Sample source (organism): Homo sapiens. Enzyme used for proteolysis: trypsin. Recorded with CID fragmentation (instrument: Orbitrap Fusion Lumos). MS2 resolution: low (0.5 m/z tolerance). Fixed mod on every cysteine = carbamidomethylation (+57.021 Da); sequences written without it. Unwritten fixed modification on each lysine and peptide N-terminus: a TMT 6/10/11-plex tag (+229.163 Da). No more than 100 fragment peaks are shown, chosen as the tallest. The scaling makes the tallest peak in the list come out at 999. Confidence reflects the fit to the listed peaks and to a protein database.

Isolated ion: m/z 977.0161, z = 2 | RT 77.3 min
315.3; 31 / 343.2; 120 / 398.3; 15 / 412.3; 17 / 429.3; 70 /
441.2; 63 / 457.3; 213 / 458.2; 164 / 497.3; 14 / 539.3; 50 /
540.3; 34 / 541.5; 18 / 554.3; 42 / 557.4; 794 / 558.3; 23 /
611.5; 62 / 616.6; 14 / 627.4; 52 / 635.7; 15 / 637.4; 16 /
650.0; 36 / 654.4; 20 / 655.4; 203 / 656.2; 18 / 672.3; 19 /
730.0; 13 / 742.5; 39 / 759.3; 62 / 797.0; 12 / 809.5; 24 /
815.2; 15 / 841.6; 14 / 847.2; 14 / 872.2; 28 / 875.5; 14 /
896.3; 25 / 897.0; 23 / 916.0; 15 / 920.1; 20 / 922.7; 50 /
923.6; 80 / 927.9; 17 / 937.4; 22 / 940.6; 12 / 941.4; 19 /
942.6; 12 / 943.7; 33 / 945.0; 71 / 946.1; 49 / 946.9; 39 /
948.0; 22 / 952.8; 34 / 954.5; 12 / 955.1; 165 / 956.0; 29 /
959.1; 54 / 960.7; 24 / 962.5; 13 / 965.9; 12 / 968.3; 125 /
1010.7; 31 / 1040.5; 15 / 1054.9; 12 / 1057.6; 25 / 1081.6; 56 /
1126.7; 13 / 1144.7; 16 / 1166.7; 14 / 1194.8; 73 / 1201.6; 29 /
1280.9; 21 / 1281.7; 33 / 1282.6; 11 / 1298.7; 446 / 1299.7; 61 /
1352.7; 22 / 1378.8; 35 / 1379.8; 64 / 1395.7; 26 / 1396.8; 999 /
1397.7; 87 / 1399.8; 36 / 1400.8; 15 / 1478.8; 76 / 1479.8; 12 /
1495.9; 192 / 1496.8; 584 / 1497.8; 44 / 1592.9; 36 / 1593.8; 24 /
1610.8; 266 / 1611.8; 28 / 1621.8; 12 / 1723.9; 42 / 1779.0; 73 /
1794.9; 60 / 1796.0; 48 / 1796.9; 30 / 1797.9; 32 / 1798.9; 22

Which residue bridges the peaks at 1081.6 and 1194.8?
A gap of 113.2 fits leucine or isoleucine (L/I), residue mass 113.1.

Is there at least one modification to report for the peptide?
No modification to report.

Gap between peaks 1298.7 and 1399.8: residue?
The separation is 101.1, consistent with threonine (T) at residue mass 101.0.

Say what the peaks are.
- 557.4: y5
- 759.3: y7 +SD
- 1057.6: y10 +NAI
- 1201.6: y12 +GS
- 1298.7: y13 +P
- 650.0: y13++
- 1399.8: y14 +T
- 1496.8: y15 +P
- 1610.8: y16 +N
- 457.3: b2 +LN
- 554.3: b3 +P
- 655.4: b4 +T
- 809.5: b6 +PG
- 1081.6: b9 +SNA
- 1194.8: b10 +I
- 1281.7: b11 +S
- 1396.8: b12 +D
- 1495.9: b13 +V
- 1592.9: b14 +P
- 1779.0: b16 +GE
- 441.2: y4-NH3
- 539.3: y5-H2O
- 654.4: y6-H2O
- 742.5: y7-NH3
- 1378.8: b12-H2O
- 1379.8: b12-NH3
- 315.3: a1
- 429.3: a2
- 627.4: a4
- 343.2: b1 or y3-H2O
- 968.3: prec-H2O++
- 558.3: y5 iso1
- 656.2: b4 iso1
- 1282.6: b11 iso1
- 1299.7: y13 iso1
- 1397.7: b12 iso1
- 1400.8: y14 iso1
- 1497.8: y15 iso1
- 1611.8: y16 iso1

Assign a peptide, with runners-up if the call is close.
1) LNPTPGSNAISDVPGER, probability 0.99